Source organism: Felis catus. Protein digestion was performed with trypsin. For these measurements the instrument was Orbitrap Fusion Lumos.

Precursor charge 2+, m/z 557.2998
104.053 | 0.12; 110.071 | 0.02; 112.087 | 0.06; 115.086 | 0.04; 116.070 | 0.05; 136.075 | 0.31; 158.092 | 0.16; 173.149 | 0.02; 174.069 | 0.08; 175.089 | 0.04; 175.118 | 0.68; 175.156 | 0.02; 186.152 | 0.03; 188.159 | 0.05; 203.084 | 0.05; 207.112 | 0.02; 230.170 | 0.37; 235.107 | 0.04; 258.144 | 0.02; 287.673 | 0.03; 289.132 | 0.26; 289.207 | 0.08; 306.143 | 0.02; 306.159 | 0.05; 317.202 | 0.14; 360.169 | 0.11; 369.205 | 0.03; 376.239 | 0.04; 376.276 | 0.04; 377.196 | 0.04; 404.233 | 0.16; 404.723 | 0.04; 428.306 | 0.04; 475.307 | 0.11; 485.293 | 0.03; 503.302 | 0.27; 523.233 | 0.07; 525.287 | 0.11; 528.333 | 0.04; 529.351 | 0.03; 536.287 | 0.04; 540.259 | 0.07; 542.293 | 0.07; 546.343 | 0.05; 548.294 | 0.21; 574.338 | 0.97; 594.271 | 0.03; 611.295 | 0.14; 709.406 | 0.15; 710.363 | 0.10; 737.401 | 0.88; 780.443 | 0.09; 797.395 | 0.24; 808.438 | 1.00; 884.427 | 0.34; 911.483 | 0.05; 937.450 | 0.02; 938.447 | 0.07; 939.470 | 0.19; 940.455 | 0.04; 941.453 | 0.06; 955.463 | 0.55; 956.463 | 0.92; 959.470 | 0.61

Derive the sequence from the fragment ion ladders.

A neutral mass of 1112.585 Da follows from the precursor at m/z 557.2998 with charge 2+.

The y ions, taken from the C-terminus, build up from water plus a proton (19.018):
y1 175.118: +156.100 = R
y2 306.159: +131.041 = M
y3 377.196: +71.037 = A
y4 540.259: +163.063 = Y
y5 611.295: +71.036 = A
y6 710.363: +99.068 = V
y7 797.395: +87.032 = S
Beyond the last y ion, up to the whole peptide (MH+): 316.20 = S with the terminal +229.16

Beginning at a proton (1.007), read the b ions from the N-terminus:
b1 317.202: +316.195 = S with the terminal +229.16
b2 404.233: +87.031 = S
b3 503.302: +99.069 = V
b4 574.338: +71.036 = A
b5 737.401: +163.063 = Y
b6 808.438: +71.037 = A
b7 939.470: +131.032 = M
The gap from the last b ion to the whole peptide (MH+, less water) is 156.11, which corresponds to R

The matched peptide is [TMT6plex]-SSVAYAMR, calculated mass 1112.585 Da.

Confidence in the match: 99%
Marked peaks: 175.118 [y1], 306.159 [y2], 377.196 [y3], 540.259 [y4], 611.295 [y5], 710.363 [y6], 797.395 [y7], 317.202 [b1], 404.233 [b2], 503.302 [b3], 574.338 [b4], 737.401 [b5], 808.438 [b6], 939.470 [b7], 158.092 [y1-NH3], 289.132 [y2-NH3], 360.169 [y3-NH3], 523.233 [y4-NH3], 594.271 [y5-NH3], 485.293 [b3-H2O], 289.207 [a1], 376.239 [a2], 475.307 [a3], 546.343 [a4], 709.406 [a5], 780.443 [a6], 911.483 [a7], 548.294 [precursor-H2O^2], 175.089 [internal-AM-CO], 203.084 [internal-AM], 207.112 [internal-AY-CO], 235.107 [internal-AY], 258.144 [internal-SVA], 306.143 [internal-AYA], 104.053 [imm(M)], 112.087 [imm(R-NH3)], 136.075 [imm(Y)], 230.170 [whole tag]